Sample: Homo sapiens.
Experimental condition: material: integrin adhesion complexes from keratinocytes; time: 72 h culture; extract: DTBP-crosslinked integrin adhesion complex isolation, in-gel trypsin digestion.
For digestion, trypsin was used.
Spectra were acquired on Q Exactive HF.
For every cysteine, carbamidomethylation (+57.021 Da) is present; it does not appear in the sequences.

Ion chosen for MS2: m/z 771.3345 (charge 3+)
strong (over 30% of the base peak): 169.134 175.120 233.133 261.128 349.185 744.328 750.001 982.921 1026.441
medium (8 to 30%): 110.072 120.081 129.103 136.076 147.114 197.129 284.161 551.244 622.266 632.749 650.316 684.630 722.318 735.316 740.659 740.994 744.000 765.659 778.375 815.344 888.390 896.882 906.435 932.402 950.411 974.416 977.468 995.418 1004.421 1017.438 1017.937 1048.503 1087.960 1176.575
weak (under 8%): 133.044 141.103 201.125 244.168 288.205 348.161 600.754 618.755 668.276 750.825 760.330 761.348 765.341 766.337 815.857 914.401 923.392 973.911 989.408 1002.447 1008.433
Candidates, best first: {"M[+15.9949]LSTAYEQSAQAAQQVSDSSR with a calcium ion in place of two protons (+37.947 Da) (unlocalised)": 0.90}
Protein's organism: Homo sapiens
Fragment ions:
- imm. Y, 136.076
- y1, 175.120
- b2-CH4SO, 197.129
- internal LS, 201.125
- a2, 233.133
- b2, 261.128
- b3-CH4SO, 284.161
- b3, 348.161
- y3, 349.185
- y5, 551.244
- y6, 650.316
- y19(3+), 684.630
- y20(3+), 722.318
- prec-CH4SO(3+), 750.001
- y7-NH3, 761.348
- prec-H2O(3+), 765.341
- prec-NH3(3+), 765.659
- y7, 778.375
- y15(2+), 815.344
- y16(2+), 896.882
- y8, 906.435
- y17-H2O(2+), 923.392
- y17(2+), 932.402
- y18-H2O(2+), 973.911
- y18-NH3(2+), 974.416
- y9, 977.468
- y18(2+), 982.921
- y19-H2O(2+), 1017.438
- y19-NH3(2+), 1017.937
- y19(2+), 1026.441
- y10, 1048.503
- y11, 1176.575